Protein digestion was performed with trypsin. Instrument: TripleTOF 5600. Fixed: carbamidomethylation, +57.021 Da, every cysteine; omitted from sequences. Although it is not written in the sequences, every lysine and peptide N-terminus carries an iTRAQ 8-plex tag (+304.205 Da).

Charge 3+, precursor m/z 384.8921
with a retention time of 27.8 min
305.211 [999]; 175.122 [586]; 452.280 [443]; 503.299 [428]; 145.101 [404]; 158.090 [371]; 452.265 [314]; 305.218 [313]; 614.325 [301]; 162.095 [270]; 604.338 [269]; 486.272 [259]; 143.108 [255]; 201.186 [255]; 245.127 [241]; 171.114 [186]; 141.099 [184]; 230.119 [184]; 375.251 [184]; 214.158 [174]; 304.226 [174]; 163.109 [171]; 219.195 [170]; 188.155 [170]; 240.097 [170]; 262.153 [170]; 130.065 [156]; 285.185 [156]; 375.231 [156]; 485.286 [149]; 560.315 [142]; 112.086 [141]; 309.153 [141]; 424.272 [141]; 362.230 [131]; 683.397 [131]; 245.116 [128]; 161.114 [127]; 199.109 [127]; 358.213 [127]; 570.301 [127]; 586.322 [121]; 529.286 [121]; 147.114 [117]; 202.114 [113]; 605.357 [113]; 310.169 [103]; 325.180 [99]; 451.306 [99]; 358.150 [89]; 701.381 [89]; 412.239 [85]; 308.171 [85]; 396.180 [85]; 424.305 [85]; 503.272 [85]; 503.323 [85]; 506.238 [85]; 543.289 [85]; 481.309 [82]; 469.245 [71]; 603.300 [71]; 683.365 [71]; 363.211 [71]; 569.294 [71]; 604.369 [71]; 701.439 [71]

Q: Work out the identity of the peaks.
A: y1 +R 175.122, y2 +S 262.153, y3 +L 375.231, y4 +Q 503.299, y5 +T 604.338, y6 +P 701.381, b1 +F 452.280, y1-NH3 158.090, y2-NH3 245.127, y3-NH3 358.213, y4-H2O 485.286, y4-NH3 486.272, y5-H2O 586.322, y6-H2O 683.397, Imm-R-NH3 112.086, cleaved tag 305.211

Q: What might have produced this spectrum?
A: FPTQLSR
ID confidence: 0.99
Next best: none

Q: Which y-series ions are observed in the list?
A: y1, y2, y3, y4, y5 and y6.

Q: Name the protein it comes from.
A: WD40 repeat-containing protein SMU1 (SMU1, A0ABI7X9K9), residues 228 to 234.

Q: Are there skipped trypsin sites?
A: No site was missed.

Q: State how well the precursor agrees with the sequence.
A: The m/z should be 384.8941 in theory, so the error is -5.3 ppm.